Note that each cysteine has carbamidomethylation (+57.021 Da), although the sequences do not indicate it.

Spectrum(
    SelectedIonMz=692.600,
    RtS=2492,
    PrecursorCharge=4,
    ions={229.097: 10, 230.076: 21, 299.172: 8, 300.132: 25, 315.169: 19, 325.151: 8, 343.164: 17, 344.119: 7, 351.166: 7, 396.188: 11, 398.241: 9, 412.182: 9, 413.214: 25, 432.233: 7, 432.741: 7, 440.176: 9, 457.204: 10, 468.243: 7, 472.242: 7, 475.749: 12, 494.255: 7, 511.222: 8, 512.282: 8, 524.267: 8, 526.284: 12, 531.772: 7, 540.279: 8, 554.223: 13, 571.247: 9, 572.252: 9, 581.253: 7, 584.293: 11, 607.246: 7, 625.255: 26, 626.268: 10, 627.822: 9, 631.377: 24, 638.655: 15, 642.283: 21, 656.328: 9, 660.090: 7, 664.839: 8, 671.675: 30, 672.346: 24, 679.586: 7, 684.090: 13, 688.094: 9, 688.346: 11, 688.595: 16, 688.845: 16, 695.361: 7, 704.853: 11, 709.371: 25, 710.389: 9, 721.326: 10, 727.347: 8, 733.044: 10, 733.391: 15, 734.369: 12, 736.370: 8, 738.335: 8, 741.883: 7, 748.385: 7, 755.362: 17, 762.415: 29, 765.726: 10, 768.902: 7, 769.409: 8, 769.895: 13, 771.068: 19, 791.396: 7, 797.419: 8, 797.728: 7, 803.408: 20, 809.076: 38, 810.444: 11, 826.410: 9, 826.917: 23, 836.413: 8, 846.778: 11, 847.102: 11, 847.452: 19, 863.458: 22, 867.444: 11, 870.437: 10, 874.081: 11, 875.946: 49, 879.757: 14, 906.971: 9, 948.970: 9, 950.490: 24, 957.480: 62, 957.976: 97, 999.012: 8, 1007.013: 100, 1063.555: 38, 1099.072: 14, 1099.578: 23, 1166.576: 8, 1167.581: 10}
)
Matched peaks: {"y5": 631.377, "y6": 762.415, "y7": 863.458, "y7²⁺": 432.233, "y8": 950.490, "y8²⁺": 475.749, "y9²⁺": 540.279, "y10": 1166.576, "y12²⁺": 704.853, "y13²⁺": 768.902, "y14²⁺": 826.410, "y15²⁺": 875.946, "y15³⁺": 584.293, "y16²⁺": 957.480, "y16³⁺": 638.655, "y17²⁺": 1007.013, "y17³⁺": 671.675, "y18²⁺": 1063.555, "y18³⁺": 709.371, "y19²⁺": 1099.072, "y19³⁺": 733.044, "y20³⁺": 771.068, "y21³⁺": 809.076, "y22³⁺": 846.778, "b3": 230.076, "b4": 343.164, "b5": 457.204, "b6": 571.247, "b7": 642.283, "b8": 755.362, "y15-NH3²⁺": 867.444, "y16-NH3²⁺": 948.970, "b4-H2O": 325.151, "b5-NH3": 440.176, "b6-NH3": 554.223, "b7-NH3": 625.255, "b8-NH3": 738.335, "b9-H2O": 836.413, "b14-NH3²⁺": 736.370, "prec-H2O⁴⁺": 688.094, "prec-NH3⁴⁺": 688.346, "internal NAI": 299.172, "internal NNA": 300.132, "internal NAIV": 398.241, "internal LNNA": 413.214, "internal VDKE": 472.242, "prec-NH3⁴⁺ isotope": 688.595, "prec-NH3⁴⁺ 2nd isotope": 688.845, "y13²⁺ isotope": 769.409, "y16²⁺ isotope": 957.976, "y19²⁺ isotope": 1099.578, "y10 isotope": 1167.581}
Candidate sequences: {"GGDLNNAIVYVDKEISESTMENLKK": "99%"}
Mods: none
Elemental formula: C118H195N31O43S
Matched intensity: 68%
Bonds covered: 17 of 24
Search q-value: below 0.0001
Neutral mass: 2766.371 Da

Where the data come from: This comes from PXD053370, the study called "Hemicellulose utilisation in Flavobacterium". Sample origin: Flavobacterium sp. F52. Recorded for this sample: strain: DSM2064 (UW101); material: whole cells; medium: minimal A medium with xyloglucan. Peptides were generated by digestion with trypsin. These spectra were measured on Orbitrap Fusion.